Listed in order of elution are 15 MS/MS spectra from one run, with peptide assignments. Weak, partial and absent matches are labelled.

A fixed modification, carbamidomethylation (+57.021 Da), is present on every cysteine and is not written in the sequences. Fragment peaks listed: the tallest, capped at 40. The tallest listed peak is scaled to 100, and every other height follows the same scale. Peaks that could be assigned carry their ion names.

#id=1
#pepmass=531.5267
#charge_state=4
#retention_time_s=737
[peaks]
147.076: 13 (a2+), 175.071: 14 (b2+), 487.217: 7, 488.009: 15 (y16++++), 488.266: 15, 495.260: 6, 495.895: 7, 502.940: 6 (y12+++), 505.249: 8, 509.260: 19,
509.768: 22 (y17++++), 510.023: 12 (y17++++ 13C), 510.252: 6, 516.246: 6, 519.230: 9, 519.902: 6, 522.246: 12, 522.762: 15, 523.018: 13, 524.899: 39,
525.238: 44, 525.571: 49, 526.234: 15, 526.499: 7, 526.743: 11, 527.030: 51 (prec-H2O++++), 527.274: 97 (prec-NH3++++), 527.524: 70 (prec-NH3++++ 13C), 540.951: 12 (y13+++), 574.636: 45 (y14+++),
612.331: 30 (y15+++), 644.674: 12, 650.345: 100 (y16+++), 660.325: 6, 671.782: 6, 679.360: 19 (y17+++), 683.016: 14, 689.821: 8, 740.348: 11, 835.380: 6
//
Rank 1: SSNLTNHQRIHSGQRPYK
Confidence in the match: 90%
Calculated mass: 2122.0780 Da
Precursor mass error: -0.2 ppm

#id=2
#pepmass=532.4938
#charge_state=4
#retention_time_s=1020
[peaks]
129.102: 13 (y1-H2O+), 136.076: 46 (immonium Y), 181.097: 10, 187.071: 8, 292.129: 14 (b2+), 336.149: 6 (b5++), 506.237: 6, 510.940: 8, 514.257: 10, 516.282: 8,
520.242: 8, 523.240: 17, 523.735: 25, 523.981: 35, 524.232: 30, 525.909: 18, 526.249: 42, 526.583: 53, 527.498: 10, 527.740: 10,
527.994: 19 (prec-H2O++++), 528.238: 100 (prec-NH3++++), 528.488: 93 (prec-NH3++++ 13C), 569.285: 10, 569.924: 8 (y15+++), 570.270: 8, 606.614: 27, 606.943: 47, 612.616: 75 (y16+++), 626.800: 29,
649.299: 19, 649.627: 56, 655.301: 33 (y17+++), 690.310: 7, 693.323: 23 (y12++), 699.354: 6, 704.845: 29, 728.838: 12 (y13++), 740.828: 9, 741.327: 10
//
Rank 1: YQQNHAGERPYEGTEYGK
Confidence in the match: 90%
Calculated mass: 2125.9453 Da
Precursor mass error: +0.4 ppm

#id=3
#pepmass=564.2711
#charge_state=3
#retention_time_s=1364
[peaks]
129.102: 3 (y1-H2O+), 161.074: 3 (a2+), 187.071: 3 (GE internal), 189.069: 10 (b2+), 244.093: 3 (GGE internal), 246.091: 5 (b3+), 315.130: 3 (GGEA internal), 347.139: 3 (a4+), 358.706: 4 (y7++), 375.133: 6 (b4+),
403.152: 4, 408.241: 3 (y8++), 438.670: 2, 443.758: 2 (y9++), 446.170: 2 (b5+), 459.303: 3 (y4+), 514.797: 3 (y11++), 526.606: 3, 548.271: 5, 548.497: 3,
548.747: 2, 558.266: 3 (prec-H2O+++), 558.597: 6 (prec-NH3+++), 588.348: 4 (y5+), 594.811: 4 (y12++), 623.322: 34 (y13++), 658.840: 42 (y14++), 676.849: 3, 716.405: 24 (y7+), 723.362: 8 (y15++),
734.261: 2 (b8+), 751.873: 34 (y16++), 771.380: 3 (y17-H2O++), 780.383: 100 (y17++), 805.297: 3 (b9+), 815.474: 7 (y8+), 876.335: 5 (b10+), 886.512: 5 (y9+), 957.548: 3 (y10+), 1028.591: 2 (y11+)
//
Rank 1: MGGEAGCAAAVGAEGRVK
Confidence in the match: 99%
Calculated mass: 1689.7927 Da
Precursor mass error: -0.7 ppm

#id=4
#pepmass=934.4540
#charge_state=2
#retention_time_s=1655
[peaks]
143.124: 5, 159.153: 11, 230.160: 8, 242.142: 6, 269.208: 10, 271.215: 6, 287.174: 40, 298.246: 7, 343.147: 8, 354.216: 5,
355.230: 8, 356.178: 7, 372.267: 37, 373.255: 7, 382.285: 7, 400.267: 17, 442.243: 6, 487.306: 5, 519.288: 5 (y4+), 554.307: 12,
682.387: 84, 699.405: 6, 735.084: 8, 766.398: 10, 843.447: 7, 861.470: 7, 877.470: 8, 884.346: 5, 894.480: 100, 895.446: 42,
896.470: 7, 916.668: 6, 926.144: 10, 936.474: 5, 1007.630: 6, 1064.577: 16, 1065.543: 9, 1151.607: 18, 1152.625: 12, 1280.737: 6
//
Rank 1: TGAGISTESGIPDYRSEK
Confidence in the match: 60%

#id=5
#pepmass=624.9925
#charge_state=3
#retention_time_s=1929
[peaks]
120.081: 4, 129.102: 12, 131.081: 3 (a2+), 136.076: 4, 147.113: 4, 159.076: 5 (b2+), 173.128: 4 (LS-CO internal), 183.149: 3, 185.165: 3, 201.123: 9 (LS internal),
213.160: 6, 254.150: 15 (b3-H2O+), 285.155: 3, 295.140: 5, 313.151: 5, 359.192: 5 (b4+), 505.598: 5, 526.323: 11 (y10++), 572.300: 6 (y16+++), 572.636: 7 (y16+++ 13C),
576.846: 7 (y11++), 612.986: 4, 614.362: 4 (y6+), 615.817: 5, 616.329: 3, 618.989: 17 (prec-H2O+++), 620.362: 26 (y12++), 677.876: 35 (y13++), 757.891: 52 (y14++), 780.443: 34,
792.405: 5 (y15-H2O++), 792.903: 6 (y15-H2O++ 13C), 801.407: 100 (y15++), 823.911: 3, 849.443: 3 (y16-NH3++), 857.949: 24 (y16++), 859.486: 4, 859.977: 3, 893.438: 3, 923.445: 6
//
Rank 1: GTLSCDSTPRLATAPLGR
Confidence in the match: 90%
Calculated mass: 1871.9523 Da
Precursor mass error: +1.8 ppm

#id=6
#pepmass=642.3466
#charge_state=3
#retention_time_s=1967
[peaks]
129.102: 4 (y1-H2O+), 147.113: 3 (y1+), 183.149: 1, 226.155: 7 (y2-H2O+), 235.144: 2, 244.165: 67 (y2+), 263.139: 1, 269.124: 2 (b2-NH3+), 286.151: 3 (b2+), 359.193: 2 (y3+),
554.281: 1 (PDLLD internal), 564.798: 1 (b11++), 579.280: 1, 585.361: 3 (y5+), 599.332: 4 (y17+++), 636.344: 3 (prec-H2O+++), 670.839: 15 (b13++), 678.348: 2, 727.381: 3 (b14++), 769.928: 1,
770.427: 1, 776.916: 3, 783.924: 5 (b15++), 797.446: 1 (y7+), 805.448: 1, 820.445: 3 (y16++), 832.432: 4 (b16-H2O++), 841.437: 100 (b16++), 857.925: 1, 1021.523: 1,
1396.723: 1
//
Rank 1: ERPGYRAGVAAPDLLDPK
Confidence in the match: 90%
Calculated mass: 1924.0167 Da
Precursor mass error: +0.7 ppm

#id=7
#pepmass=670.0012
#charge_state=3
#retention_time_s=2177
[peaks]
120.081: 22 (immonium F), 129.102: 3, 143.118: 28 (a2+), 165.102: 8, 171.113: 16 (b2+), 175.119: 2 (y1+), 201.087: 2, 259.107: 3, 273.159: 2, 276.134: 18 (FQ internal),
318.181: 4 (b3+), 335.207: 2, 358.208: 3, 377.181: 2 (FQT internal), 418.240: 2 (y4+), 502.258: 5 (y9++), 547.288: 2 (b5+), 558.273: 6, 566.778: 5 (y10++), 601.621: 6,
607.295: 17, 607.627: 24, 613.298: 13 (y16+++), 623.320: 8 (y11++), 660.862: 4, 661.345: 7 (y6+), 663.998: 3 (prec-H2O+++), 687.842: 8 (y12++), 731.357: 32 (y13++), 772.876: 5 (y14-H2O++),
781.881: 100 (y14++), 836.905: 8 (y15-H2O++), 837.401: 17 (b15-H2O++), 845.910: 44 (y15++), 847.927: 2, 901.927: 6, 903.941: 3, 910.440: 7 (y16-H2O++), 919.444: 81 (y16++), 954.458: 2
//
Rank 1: AVFQTSELERGEGWTAAR
Confidence in the match: 99%
Calculated mass: 2006.9810 Da
Precursor mass error: +0.4 ppm

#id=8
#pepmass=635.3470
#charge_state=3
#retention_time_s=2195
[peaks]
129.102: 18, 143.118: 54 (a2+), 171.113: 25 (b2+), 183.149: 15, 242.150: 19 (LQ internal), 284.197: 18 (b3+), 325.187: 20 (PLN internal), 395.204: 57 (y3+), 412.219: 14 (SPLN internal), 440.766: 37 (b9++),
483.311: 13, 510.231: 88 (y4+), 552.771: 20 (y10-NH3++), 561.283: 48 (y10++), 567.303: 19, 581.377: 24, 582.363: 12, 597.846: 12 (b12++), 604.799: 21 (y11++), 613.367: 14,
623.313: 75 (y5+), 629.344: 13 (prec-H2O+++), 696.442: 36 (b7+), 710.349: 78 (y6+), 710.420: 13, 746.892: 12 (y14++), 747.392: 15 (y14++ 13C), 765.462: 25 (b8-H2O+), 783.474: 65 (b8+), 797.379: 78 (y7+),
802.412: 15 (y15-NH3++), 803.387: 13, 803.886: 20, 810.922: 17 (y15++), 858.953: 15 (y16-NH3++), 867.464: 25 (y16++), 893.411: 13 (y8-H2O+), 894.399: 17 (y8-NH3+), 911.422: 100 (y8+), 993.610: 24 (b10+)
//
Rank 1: GILQKGVSPLNSSIDYGR
Confidence in the match: 99%
Calculated mass: 1903.0163 Da
Precursor mass error: +1.5 ppm

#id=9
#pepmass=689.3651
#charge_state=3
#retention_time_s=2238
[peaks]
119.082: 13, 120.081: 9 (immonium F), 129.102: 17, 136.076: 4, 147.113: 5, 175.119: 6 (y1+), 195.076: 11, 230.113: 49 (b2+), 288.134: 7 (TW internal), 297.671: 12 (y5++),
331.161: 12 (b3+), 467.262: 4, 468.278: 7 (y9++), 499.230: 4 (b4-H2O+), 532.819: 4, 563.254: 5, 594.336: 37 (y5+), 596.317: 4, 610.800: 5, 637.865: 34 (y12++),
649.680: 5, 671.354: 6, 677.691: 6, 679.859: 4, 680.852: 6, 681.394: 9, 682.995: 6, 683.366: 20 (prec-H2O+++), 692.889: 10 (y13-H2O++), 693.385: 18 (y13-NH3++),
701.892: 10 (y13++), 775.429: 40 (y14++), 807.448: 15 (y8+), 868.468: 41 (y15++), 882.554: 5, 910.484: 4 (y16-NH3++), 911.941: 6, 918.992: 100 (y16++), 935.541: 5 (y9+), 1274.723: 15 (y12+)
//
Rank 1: TQTWFQPEIKGGVPPQPR
Confidence in the match: 99%
Calculated mass: 2065.0745 Da
Precursor mass error: -0.5 ppm

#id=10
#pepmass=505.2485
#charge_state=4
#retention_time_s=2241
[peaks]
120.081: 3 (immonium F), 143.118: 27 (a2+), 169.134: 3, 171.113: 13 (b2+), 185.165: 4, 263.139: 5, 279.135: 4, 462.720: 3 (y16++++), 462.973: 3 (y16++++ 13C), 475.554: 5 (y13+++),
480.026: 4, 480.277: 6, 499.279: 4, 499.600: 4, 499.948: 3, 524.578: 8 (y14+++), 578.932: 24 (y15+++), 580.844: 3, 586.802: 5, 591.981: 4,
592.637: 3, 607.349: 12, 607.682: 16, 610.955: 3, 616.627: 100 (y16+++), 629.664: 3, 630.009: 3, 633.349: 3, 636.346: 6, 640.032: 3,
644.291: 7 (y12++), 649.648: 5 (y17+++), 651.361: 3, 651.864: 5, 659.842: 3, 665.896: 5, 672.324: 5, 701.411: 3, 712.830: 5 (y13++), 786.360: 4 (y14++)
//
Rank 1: AVIYFHGGGFCFGSSKQR
Confidence in the match: 90%
Calculated mass: 2016.9629 Da
Precursor mass error: +1.0 ppm

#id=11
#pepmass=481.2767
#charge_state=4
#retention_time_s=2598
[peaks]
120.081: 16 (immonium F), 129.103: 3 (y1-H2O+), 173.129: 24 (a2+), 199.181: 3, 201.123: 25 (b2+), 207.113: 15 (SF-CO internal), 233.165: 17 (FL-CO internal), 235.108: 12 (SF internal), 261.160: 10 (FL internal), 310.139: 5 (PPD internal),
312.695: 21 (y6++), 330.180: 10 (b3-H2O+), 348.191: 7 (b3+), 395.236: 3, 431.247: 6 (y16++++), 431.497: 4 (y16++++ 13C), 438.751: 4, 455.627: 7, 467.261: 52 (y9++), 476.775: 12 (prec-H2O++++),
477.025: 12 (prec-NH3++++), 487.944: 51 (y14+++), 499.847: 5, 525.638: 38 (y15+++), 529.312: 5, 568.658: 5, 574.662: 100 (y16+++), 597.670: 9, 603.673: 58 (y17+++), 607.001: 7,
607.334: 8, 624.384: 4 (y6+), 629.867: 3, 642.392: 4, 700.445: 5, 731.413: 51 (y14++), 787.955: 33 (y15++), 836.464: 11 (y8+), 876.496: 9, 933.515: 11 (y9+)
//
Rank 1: LSFLGTRLTPPDAHVLGK
Confidence in the match: 90%
Calculated mass: 1921.0785 Da
Precursor mass error: -0.4 ppm

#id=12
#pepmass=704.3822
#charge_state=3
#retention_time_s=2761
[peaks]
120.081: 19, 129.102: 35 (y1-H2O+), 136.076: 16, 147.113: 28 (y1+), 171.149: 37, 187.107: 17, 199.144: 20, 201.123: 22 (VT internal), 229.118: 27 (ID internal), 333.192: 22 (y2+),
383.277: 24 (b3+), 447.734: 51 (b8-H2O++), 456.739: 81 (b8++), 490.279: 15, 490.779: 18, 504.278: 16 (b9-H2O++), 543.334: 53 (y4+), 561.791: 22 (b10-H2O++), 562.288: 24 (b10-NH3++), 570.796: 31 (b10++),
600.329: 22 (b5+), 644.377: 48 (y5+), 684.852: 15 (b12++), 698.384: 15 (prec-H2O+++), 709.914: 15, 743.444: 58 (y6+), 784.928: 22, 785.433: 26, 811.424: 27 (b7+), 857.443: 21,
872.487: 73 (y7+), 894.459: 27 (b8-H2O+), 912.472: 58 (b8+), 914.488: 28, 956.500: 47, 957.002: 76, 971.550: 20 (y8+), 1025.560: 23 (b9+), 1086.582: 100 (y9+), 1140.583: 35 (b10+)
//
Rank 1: RLICGPNTIDVEVTPIWK
Confidence in the match: 99%
Calculated mass: 2110.1245 Da
Precursor mass error: +0.1 ppm

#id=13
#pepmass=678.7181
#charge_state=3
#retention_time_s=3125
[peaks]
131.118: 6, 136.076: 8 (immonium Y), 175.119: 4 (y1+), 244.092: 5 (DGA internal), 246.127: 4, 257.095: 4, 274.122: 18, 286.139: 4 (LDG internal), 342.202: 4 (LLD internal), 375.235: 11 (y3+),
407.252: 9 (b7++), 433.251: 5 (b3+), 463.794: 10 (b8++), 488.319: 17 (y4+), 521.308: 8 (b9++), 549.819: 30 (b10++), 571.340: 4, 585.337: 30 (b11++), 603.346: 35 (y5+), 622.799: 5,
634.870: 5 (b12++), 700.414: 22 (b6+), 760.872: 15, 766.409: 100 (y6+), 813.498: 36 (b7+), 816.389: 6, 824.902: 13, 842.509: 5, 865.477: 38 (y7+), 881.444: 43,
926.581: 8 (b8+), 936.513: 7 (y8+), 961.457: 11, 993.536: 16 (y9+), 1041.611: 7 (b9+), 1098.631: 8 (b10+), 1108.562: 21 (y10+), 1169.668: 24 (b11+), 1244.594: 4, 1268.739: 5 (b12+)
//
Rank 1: LYRPAVLLDGAVYDLSIR
Confidence in the match: 99%
Calculated mass: 2033.1310 Da
Precursor mass error: +0.7 ppm

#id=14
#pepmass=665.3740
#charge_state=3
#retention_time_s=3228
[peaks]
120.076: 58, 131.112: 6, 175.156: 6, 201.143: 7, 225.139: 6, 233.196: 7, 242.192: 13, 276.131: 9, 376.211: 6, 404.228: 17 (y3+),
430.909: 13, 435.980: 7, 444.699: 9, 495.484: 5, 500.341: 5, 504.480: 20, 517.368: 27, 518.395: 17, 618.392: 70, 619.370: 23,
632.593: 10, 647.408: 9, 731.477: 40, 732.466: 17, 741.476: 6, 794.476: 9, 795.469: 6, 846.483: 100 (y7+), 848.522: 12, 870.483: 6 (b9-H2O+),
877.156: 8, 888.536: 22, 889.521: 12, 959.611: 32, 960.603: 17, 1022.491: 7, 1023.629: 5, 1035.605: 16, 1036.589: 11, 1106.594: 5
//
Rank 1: IQGKGLGSFFIDITLQTR
Confidence in the match: 60%

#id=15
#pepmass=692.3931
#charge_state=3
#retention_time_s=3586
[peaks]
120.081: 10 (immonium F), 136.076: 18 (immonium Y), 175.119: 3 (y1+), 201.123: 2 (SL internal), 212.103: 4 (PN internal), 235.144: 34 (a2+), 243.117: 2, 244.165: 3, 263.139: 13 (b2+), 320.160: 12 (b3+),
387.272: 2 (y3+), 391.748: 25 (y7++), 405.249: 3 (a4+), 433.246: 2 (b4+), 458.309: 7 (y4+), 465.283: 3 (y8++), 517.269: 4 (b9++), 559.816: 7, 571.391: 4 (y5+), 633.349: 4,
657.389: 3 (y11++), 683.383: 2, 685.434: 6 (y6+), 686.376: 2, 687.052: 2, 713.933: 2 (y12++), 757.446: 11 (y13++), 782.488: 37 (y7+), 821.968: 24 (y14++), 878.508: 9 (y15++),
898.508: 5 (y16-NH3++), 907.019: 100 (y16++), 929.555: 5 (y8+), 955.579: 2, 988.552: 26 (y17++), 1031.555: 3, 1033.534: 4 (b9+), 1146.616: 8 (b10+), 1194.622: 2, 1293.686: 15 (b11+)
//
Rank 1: VYGLESLRDLFPNLAVIR
Confidence in the match: 99%
Calculated mass: 2074.1575 Da
Precursor mass error: -0.0 ppm

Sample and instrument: Experimental condition: run type: standard. How were the ions fragmented? By HCD. The peptides are synthetic standards.